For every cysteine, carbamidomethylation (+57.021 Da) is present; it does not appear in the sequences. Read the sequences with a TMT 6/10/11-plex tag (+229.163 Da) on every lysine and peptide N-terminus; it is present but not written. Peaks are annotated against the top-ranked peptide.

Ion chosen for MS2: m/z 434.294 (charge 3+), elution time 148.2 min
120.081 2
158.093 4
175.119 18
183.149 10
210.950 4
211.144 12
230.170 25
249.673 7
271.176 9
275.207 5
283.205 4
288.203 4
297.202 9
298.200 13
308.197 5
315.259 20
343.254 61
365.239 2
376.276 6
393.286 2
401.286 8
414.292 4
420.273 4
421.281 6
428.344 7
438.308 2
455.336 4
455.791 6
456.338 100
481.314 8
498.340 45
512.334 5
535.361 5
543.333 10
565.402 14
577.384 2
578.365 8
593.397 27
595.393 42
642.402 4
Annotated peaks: 175.119 is y1+; 288.203 is y2+; 401.286 is y3+; 498.340 is y4+; 249.673 is y4++; 595.393 is y5+; 298.200 is y5++; 343.254 is b1+; 456.338 is b2+; 593.397 is b3+; 297.202 is b3++; 158.093 is y1-NH3+; 271.176 is y2-NH3+; 481.314 is y4-NH3+; 578.365 is y5-NH3+; 315.259 is a1+; 428.344 is a2+; 565.402 is a3+; 183.149 is int. LP-CO; 211.144 is int. LP; 308.197 is int. LPP; 421.281 is int. LPPL; 230.170 is whole tag
Best candidate: IIHLPPLIR
Confidence in the match: 0.99
Modified residues: only the fixed ones; Theoretical neutral mass: 1299.8594 Da; Share of listed intensity explained: 87%; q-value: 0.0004; Protein: Immunoglobulin-like domain-containing receptor 1 (ILDR1, Q86SU0); Measured neutral mass: 1299.860 Da

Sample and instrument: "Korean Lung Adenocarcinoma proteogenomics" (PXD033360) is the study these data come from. The analysed material came from Homo sapiens. Experimental condition: material: lung tissue; clinical group: never-smoker lung adenocarcinoma without EGFR or ALK alteration; extract: tryptic peptides, high-pH reversed-phase fraction, global proteome; fraction: 6. The digestion used trypsin. Recorded with HCD fragmentation (instrument: Q Exactive).